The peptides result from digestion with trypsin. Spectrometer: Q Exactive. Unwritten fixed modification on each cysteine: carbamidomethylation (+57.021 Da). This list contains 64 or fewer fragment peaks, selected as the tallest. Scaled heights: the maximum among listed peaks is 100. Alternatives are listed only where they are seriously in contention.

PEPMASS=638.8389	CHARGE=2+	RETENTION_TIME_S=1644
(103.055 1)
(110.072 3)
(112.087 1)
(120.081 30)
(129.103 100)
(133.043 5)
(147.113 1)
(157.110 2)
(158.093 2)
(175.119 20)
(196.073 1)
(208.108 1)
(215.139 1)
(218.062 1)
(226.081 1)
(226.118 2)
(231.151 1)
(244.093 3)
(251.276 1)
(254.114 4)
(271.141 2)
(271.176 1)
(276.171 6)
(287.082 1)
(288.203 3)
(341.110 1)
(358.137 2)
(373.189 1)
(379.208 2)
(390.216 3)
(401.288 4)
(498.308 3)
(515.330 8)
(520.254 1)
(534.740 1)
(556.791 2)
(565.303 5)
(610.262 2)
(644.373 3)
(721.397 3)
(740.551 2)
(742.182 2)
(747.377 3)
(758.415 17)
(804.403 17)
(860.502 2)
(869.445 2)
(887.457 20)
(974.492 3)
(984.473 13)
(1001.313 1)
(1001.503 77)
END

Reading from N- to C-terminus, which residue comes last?
Arginine, symbol R.

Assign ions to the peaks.
112.087: R-NH3 immonium; 120.081: F immonium; 157.110: y1-H2O; 158.093: y1-NH3; 175.119: y1; 226.081: int. NE-H2O; 244.093: int. NE; 271.176: y2-NH3; 276.171: b2; 288.203: y2; 358.137: int. NEN; 373.189: b3-NH3; 390.216: b3; 401.288: y3; 498.308: y4-NH3; 515.330: y4; 556.791: y9-NH3²⁺; 565.303: y9²⁺; 644.373: y5; 758.415: y6; 869.445: y7-H2O; 887.457: y7; 984.473: y8-NH3; 1001.503: y8

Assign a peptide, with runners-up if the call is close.
FKNENENLIR, confident, 99%

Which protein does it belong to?
Uncharacterized protein (HMPREF9195_02278, A0AA87TE09, Treponema medium), residues 64 to 73.

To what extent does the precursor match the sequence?
Referenced to the computed m/z of 638.8359, the error is +4.8 ppm.